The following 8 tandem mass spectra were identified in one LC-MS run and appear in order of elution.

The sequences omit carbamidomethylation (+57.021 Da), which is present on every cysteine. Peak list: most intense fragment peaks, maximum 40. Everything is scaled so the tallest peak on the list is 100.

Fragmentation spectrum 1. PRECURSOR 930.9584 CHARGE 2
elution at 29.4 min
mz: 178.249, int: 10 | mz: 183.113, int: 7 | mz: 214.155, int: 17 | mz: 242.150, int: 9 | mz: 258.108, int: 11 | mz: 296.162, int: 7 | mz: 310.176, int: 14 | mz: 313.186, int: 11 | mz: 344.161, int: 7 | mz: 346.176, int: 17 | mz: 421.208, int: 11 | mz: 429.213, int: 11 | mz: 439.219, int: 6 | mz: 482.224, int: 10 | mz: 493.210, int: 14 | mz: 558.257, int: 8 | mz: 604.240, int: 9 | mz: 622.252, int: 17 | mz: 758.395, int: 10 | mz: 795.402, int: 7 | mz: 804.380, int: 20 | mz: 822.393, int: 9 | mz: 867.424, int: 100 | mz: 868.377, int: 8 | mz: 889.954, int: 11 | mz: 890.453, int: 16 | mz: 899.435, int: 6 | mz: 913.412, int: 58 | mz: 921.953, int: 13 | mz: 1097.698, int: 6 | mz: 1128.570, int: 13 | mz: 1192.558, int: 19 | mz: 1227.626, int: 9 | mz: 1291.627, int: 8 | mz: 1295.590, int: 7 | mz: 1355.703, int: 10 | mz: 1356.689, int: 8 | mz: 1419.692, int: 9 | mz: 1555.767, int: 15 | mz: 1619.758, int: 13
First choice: QLAEGAVENLQEEM[+15.9949]RK
Match probability: 90%
Modifications: oxidation on M14
Theoretical neutral mass: 1859.9047 Da
Explained intensity: 26%
Measured neutral mass: 1859.902 Da
Peak identities:
1192.558 → y9+
1291.627 → y10+
1419.692 → y12+
1619.758 → y14+
242.150 → b2+
313.186 → b3+
1227.626 → y10-CH4SO+
1555.767 → y14-CH4SO+
296.162 → b3-NH3+
482.224 → b5-NH3+
214.155 → a2+
921.953 → precursor-H2O++
258.108 → internal-AEG

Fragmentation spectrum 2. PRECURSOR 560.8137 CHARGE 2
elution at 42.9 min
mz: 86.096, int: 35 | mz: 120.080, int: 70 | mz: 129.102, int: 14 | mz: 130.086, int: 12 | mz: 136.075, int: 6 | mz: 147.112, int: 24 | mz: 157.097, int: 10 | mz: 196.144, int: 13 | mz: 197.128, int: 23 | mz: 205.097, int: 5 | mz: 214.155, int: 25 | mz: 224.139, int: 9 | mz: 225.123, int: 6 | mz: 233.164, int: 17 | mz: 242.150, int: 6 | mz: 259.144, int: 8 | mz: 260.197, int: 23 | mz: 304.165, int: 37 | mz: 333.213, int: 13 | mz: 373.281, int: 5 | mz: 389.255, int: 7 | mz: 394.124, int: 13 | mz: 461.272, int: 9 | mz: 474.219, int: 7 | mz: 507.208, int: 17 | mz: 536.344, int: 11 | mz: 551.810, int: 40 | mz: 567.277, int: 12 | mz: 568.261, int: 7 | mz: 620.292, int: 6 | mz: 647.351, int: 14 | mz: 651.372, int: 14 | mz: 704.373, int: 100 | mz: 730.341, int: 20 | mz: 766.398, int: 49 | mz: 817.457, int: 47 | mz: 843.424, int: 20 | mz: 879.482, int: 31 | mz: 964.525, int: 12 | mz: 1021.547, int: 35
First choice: QLIDDYIIK
Match probability: 99%
Modifications: none
Theoretical neutral mass: 1119.6176 Da
Explained intensity: 48%
Measured neutral mass: 1119.613 Da
Peak identities:
147.112 → y1+
260.197 → y2+
373.281 → y3+
536.344 → y4+
651.372 → y5+
766.398 → y6+
879.482 → y7+
242.150 → b2+
129.102 → y1-H2O+
130.086 → y1-NH3+
224.139 → b2-H2O+
225.123 → b2-NH3+
567.277 → b5-H2O+
568.261 → b5-NH3+
730.341 → b6-H2O+
843.424 → b7-H2O+
214.155 → a2+
551.810 → precursor-H2O++
394.124 → internal-DDY
507.208 → internal-IDDY
86.096 → imm. L/I
136.075 → imm. Y

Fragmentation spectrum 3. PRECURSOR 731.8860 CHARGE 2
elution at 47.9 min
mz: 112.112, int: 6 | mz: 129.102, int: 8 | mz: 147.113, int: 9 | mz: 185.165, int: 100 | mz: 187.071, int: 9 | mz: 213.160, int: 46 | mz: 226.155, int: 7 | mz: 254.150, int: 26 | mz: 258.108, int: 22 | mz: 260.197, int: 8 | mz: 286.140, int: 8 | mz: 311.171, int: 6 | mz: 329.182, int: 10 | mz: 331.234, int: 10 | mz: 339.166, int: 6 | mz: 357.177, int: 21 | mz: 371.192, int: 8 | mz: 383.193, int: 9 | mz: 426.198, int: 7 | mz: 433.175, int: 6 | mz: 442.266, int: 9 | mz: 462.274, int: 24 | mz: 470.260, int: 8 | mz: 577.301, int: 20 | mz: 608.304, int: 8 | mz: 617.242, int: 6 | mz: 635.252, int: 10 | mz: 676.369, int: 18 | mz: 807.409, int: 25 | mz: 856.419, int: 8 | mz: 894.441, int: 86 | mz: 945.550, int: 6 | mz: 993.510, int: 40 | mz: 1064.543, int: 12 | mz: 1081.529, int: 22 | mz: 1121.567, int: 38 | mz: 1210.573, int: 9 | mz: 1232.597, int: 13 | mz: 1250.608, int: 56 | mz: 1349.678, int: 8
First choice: IVEGAVSMVDMALK
Match probability: 99%
Modifications: none
Theoretical neutral mass: 1461.7571 Da
Explained intensity: 80%
Measured neutral mass: 1461.757 Da
Peak identities:
147.113 → y1+
260.197 → y2+
331.234 → y3+
462.274 → y4+
577.301 → y5+
676.369 → y6+
807.409 → y7+
894.441 → y8+
993.510 → y9+
1064.543 → y10+
1121.567 → y11+
1250.608 → y12+
1349.678 → y13+
213.160 → b2+
470.260 → b5+
129.102 → y1-H2O+
1232.597 → y12-H2O+
185.165 → a2+
442.266 → a5+
187.071 → internal-EG
258.108 → internal-EGA
286.140 → internal-VEG
357.177 → internal-VEGA
433.175 → internal-SMVD

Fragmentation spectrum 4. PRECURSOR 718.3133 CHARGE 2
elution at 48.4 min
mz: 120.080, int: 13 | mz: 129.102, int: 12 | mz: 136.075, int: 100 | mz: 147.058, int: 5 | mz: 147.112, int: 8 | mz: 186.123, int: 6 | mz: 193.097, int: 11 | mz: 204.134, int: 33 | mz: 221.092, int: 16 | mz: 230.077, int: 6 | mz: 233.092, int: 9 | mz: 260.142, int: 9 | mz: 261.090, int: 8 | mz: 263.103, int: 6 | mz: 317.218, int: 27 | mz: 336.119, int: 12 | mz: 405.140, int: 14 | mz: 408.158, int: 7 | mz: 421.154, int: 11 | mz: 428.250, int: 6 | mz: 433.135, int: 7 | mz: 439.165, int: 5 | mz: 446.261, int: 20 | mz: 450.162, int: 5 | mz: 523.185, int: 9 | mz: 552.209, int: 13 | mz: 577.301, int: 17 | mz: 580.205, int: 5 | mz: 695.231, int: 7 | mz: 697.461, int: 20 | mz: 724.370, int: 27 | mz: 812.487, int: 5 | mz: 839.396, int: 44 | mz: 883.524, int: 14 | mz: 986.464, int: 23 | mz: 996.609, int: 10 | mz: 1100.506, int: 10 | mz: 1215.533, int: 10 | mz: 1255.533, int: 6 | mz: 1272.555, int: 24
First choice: YGDNFDFMELGK
Match probability: 99%
Modifications: none
Theoretical neutral mass: 1434.6126 Da
Explained intensity: 81%
Measured neutral mass: 1434.612 Da
Peak identities:
147.112 → y1+
204.134 → y2+
317.218 → y3+
446.261 → y4+
577.301 → y5+
724.370 → y6+
839.396 → y7+
986.464 → y8+
1100.506 → y9+
1215.533 → y10+
1272.555 → y11+
221.092 → b2+
336.119 → b3+
450.162 → b4+
129.102 → y1-H2O+
186.123 → y2-H2O+
428.250 → y4-H2O+
1255.533 → y11-NH3+
433.135 → b4-NH3+
580.205 → b5-NH3+
695.231 → b6-NH3+
193.097 → a2+
230.077 → internal-DN
261.090 → internal-ME
263.103 → internal-FD
408.158 → internal-FME
523.185 → internal-DFME
120.080 → imm. F
136.075 → imm. Y

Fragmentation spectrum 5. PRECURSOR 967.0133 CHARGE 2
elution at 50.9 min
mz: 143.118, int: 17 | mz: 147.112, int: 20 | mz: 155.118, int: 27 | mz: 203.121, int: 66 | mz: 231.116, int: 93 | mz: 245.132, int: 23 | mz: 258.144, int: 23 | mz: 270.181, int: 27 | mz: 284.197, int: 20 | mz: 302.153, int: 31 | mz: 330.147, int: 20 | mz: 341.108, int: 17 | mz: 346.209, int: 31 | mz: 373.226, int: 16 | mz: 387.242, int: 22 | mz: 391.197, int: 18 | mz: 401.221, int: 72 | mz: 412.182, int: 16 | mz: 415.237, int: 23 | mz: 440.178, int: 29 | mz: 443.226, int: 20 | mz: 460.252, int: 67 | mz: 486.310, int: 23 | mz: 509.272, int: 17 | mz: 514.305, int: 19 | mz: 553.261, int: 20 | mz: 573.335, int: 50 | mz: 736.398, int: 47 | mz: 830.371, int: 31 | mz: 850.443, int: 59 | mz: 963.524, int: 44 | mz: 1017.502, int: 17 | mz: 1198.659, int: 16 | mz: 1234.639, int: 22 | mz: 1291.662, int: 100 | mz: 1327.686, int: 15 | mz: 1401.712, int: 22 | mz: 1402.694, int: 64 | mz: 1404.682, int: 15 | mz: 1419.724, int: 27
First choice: VMLGIQGGDVLNYINAQK
Match probability: 99%
Modifications: none
Theoretical neutral mass: 1932.0139 Da
Explained intensity: 76%
Measured neutral mass: 1932.012 Da
Peak identities:
147.112 → y1+
346.209 → y3+
460.252 → y4+
573.335 → y5+
736.398 → y6+
850.443 → y7+
963.524 → y8+
1234.639 → y11+
1291.662 → y12+
1419.724 → y13+
231.116 → b2+
401.221 → b4+
514.305 → b5+
258.144 → y2-NH3+
443.226 → y4-NH3+
1401.712 → y13-H2O+
1402.694 → y13-NH3+
203.121 → a2+
373.226 → a4+
486.310 → a5+
245.132 → internal-ML
284.197 → internal-LGI
302.153 → internal-MLG
391.197 → internal-LNY
415.237 → internal-MLGI

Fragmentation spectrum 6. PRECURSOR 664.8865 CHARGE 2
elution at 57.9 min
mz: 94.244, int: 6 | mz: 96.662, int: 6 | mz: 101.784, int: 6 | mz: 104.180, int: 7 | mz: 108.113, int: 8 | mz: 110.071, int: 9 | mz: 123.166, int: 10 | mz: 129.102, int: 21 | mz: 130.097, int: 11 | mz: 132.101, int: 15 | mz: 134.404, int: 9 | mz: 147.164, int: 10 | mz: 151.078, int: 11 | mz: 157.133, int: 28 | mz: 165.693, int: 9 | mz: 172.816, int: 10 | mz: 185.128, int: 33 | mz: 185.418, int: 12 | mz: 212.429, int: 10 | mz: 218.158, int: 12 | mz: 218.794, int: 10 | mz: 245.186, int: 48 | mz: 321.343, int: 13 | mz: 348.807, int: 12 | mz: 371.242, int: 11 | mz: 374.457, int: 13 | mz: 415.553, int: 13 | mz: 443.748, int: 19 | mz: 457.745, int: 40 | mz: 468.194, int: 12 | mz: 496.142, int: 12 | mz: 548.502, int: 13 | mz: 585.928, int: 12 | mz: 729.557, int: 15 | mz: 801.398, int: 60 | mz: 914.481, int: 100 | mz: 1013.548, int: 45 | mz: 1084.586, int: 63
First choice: TKEEIEALVALL
Match probability: 90%
Modifications: none
Theoretical neutral mass: 1327.7599 Da
Explained intensity: 57%
Measured neutral mass: 1327.758 Da
Peak identities:
132.101 → y1+
245.186 → y2+
801.398 → b7+
914.481 → b8+
457.745 → b8++
1013.548 → b9+
1084.586 → b10+
157.133 → internal-AL-CO
185.128 → internal-AL

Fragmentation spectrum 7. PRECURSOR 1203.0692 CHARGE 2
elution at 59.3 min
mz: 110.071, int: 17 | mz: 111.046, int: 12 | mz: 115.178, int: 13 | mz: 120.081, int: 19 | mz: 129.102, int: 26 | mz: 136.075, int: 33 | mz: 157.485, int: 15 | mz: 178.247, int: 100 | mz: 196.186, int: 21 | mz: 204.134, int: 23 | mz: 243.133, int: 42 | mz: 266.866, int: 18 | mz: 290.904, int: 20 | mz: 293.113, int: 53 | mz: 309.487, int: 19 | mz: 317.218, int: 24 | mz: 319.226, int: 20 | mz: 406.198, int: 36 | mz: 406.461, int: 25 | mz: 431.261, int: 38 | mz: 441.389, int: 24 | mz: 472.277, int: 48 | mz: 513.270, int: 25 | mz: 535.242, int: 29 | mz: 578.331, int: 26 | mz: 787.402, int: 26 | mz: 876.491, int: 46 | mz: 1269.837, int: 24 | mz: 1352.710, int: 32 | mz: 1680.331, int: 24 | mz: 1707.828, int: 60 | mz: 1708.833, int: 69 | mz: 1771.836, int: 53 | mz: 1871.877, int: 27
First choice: YELEVPDLSYVYM[+15.9949]PWISER
Match probability: 90%
Modifications: oxidation on M13
Theoretical neutral mass: 2404.1297 Da
Explained intensity: 33%
Measured neutral mass: 2404.124 Da
Peak identities:
787.402 → y6+
1771.836 → y14+
293.113 → b2+
406.198 → b3+
535.242 → b4+
1707.828 → y14-CH4SO+
136.075 → imm. Y
1708.833 → y14-CH4SO+ iso1

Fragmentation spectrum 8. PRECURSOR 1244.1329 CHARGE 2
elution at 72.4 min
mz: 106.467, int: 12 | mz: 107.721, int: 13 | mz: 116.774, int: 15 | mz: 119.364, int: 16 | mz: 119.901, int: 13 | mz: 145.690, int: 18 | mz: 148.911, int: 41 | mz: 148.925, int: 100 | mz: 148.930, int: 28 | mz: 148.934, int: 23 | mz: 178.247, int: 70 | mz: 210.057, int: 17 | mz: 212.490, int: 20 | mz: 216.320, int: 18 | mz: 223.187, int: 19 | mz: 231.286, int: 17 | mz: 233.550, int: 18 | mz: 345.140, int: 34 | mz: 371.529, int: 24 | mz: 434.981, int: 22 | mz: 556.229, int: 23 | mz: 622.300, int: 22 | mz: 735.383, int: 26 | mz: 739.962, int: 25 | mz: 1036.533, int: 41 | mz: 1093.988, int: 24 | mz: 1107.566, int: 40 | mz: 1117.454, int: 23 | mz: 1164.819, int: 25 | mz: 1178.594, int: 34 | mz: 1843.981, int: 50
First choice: QESVEAPLNEVLAAGMILMTGWK
Match probability: 90%
Modifications: none
Theoretical neutral mass: 2486.2549 Da
Explained intensity: 31%
Measured neutral mass: 2486.251 Da
Peak identities:
622.300 → y5+
735.383 → y6+
1036.533 → y9+
1107.566 → y10+
1178.594 → y11+
1843.981 → y17+
345.140 → b3+
556.229 → b5-NH3+

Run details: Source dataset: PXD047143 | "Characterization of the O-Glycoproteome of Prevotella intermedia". The specimen is from Prevotella intermedia ATCC 25611 = DSM 20706. Sample conditions: strain: ATCC 25611. Protease used: trypsin. Spectra from Orbitrap Fusion Lumos.